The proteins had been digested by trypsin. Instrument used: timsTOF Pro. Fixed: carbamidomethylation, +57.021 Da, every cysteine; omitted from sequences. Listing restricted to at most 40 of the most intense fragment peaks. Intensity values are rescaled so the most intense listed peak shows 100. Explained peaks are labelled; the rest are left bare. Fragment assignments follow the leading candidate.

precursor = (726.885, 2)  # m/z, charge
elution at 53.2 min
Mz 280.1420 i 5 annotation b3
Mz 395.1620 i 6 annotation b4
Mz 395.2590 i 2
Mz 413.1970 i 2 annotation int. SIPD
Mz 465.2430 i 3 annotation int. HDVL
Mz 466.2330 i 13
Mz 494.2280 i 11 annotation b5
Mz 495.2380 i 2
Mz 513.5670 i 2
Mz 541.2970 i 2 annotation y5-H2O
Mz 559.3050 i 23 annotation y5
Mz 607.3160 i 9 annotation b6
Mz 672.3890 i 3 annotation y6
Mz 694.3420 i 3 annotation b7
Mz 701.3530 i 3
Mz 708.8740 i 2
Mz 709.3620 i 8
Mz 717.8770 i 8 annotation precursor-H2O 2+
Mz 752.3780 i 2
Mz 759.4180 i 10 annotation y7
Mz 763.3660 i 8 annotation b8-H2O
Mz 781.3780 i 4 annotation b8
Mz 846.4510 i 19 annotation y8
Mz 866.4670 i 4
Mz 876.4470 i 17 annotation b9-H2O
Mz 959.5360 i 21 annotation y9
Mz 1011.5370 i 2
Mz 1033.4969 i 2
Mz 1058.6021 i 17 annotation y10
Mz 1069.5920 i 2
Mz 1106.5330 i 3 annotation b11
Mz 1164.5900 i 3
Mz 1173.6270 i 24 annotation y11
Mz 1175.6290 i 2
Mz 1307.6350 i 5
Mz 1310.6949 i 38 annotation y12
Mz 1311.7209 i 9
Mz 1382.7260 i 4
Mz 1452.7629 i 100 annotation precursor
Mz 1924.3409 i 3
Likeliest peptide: AAHDVLSSIPDSLK
Probability correct: 99%
Modified residues: none | Molecular formula: C63H105N17O22 | Monoisotopic mass: 1451.7620 Da | Share of listed intensity explained: 82% | Backbone bonds with an ion: 9 of 13